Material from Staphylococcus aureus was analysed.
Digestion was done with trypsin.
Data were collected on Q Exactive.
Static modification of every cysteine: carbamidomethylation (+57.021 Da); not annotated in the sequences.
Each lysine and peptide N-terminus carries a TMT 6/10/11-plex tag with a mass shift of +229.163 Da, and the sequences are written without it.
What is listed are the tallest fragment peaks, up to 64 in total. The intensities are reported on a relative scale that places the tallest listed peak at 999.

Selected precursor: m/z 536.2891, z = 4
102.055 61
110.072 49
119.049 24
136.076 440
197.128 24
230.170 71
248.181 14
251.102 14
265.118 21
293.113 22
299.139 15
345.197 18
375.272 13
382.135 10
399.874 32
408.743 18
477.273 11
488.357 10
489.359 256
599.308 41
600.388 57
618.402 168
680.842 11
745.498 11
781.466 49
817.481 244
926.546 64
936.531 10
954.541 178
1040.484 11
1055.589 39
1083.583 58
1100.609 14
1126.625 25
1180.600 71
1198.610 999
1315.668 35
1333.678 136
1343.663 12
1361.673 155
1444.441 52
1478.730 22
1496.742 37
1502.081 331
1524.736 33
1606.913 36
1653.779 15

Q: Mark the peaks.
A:
489.359: y2
618.402: y3
781.466: y4
345.197: b1
817.481: b3
954.541: b4
1083.583: b5
1198.610: b6
1361.673: b7
1524.736: b8
1653.779: b9
600.388: y3-H2O
936.531: b4-H2O
1180.600: b6-H2O
1343.663: b7-H2O
926.546: a4
1055.589: a5
1333.678: a7
1496.742: a8
265.118: YE-CO internal
293.113: YE internal
382.135: DHE internal
102.055: E immonium
110.072: H immonium
136.076: Y immonium
230.170: cleaved tag

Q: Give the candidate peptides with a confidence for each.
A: DKDHEDYYEIK
Confidence: very high, 99%
Other possibilities: none in contention

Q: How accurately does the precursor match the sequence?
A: That is an error of +1.1 ppm, since the calculated m/z is 536.2885.